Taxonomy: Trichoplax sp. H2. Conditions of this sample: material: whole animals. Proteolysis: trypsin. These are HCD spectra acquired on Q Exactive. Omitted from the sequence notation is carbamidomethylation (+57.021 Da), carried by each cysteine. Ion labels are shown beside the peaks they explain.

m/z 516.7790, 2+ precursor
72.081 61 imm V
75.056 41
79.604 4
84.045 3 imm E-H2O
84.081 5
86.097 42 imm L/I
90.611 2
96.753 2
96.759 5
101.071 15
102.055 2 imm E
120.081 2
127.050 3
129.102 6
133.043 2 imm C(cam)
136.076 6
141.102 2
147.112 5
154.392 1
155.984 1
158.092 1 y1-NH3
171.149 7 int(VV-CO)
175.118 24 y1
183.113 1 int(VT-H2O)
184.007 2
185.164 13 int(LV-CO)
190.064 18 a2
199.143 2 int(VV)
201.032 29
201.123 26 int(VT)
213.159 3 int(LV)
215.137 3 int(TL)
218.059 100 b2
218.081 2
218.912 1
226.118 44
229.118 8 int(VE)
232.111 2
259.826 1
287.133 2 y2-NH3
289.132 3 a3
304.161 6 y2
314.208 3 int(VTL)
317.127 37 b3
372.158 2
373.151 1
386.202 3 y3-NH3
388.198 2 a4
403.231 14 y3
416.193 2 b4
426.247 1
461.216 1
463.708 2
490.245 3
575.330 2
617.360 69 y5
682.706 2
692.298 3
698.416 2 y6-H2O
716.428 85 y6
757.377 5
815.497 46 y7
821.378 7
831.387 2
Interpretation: GCVVTLVER
Probability correct: 99%
Close rivals: none found
Calculated monoisotopic mass: 1031.5434 Da
Mass error: +0.1 ppm
Intensity explained: 73%
Backbone bonds with an ion: 6 of 8
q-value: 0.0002
Precursor neutral mass: 1031.543 Da
Order not shown by the fragments: G1-C2, T5-L6